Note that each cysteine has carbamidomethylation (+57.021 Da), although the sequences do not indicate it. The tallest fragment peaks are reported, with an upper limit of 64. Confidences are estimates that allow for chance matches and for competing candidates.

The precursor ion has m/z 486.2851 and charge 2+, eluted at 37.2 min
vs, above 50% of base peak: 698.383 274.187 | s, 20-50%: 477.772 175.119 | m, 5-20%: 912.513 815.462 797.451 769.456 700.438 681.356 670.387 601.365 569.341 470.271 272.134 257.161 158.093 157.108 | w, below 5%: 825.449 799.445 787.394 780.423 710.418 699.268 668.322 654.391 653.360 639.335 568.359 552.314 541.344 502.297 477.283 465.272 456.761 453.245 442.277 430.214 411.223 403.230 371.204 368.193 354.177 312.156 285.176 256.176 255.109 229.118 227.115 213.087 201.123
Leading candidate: RDVVVEVR - near certain, 99%
Calculated mass: 970.5560 Da
Precursor error: -0.3 ppm
Cleavages seen: 7 of 7
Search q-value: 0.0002
Protein's organism: Aquifex aeolicus
Peptide ends: one end was not made by the enzyme
Residues whose order the peaks leave open: none
Labelled peaks:
ion	m/z
y2	274.19
b6	698.38
prec-NH3++	477.77
y1	175.12
a6	670.39
y7	815.46
y6	700.44
b5	569.34
b7	797.45
b6-NH3	681.36
y2-NH3	257.16
b2	272.13
y1-NH3	158.09
y1-H2O	157.11
y5	601.37
b4	470.27
a7	769.46
a5	541.34
y4	502.30
prec-H2O++	477.28
b2-NH3	255.11
b5-NH3	552.31
a4	442.28
int VE	229.12
b3	371.20
b7-NH3	780.42
b3-NH3	354.18
y2-H2O	256.18
b4-NH3	453.25
y3	403.23
int VE-CO	201.12
b5++	285.18

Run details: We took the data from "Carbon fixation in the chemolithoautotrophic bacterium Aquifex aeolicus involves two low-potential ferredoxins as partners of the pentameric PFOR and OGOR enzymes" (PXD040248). Sample from Aquifex aeolicus. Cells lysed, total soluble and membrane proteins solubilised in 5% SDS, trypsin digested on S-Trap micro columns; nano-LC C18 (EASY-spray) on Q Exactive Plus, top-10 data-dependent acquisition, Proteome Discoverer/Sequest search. Conditions of this sample: strain: VF5; material: cells; medium: SME mineral medium with thiosulfate under H2/CO2; time: late exponential phase; extract: total protein extract (5% SDS), S-Trap digestion. The proteins underwent trypsin digestion. Frag. method: HCD.